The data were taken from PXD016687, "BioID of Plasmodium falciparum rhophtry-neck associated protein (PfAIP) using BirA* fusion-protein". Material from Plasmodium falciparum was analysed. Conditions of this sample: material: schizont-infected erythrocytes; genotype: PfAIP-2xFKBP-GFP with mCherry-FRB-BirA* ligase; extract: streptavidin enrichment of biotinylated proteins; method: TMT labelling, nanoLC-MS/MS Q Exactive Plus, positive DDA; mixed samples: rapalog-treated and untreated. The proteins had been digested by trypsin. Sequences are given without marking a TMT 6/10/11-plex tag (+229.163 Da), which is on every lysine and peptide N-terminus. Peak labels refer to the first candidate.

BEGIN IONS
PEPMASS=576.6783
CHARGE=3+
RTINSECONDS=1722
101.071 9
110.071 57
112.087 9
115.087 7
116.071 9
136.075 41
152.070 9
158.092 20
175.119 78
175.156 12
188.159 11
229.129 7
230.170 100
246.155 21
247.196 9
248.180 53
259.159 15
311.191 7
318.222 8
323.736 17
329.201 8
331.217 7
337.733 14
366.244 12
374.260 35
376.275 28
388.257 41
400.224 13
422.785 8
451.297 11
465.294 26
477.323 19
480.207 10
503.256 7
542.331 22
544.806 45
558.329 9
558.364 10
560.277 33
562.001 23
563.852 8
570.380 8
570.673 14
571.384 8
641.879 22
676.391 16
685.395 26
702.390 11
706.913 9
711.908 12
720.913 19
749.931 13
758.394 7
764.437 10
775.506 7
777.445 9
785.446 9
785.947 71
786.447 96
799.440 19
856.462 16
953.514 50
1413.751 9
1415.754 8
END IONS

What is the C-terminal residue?
That is arginine (R).

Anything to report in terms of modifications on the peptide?
No reportable modification.

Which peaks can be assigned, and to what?
  175.119 y(1) +R
  702.390 y(7)
  799.440 y(8) +P
  400.224 y(8)^2
  856.462 y(9) +G
  953.514 y(10) +P
  337.733 b(2)^2 +SK
  775.506 b(3) +T
  388.257 b(3)^2
  465.294 b(5)^2 +PG
  542.331 b(7)^2 +PG
  641.879 b(9)^2 +AQ
  685.395 b(10)^2 +S
  720.913 b(11)^2 +A
  158.092 y(1)-NH3
  676.391 b(10)-H2O^2
  711.908 b(11)-H2O^2
  570.673 prec-H2O^3
  101.071 imm(Q)
  112.087 imm(R-NH3)
  230.170 cleaved tag

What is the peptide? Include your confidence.
1. SKTPGPGAQSALR (near certain, 99%)

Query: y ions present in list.
y1, y7, y8, y9 and y10.

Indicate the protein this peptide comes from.
40S ribosomal protein S11 (PF3D7_0516200, A0A5K1K925), residues 105 to 117.